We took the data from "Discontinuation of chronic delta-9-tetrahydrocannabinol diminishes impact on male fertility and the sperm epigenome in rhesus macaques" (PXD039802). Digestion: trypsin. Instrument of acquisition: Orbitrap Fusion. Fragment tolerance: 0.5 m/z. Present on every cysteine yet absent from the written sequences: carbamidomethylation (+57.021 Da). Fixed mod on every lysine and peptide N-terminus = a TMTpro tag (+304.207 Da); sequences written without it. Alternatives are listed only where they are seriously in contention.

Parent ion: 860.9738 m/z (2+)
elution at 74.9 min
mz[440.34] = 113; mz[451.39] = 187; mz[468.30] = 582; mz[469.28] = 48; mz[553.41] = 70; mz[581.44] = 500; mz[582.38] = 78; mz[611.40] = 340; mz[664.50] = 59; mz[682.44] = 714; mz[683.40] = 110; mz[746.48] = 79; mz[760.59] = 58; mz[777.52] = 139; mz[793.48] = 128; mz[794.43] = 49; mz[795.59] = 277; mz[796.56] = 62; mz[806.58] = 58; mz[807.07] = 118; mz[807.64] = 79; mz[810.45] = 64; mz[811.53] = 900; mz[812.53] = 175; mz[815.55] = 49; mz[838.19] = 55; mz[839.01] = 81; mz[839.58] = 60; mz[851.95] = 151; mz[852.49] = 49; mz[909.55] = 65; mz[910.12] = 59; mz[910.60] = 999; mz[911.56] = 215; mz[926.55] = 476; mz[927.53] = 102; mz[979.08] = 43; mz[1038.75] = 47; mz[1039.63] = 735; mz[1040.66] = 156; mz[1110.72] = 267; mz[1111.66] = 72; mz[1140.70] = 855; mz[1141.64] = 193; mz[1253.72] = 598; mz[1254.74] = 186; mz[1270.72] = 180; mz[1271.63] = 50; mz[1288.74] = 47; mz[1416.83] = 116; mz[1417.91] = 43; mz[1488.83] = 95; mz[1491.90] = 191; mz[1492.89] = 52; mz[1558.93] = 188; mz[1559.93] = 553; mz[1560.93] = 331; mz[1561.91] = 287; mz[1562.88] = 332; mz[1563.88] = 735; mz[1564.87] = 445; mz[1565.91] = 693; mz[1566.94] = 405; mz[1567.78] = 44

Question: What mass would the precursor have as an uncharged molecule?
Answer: 1719.933 Da, where the mass equals 2 times (m/z − 1.00728).

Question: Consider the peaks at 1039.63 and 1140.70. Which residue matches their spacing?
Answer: The two peaks differ by 101.07; this matches threonine (T), residue mass 101.05.

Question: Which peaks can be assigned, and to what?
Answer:
y1	451.39
y2	611.40
y4	811.53
y5	926.55
y6	1039.63
y7	1140.70
y8	1253.72
b1	468.30
b2	581.44
b4	795.59
b5	910.60
b7	1110.72
b8	1270.72
y4-H2O	793.48
y5-NH3	909.55
b4-H2O	777.52
a1	440.34
a2	553.41
y3 or b3	682.44
parent-H2O^2	851.95
b1 isotope	469.28
b2 isotope	582.38
b4 isotope	796.56
y4 isotope	812.53
b5 isotope	911.56
y5 isotope	927.53
y6 isotope	1040.66
b7 isotope	1111.66
y7 isotope	1141.64
y8 isotope	1254.74
b8 isotope	1271.63

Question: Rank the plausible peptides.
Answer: YITLDEACK
Chance of being right: 0.99

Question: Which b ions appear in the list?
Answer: b1, b2, b4, b5, b7 and b8.

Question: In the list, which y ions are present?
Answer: y1, y2, y4, y5, y6, y7 and y8.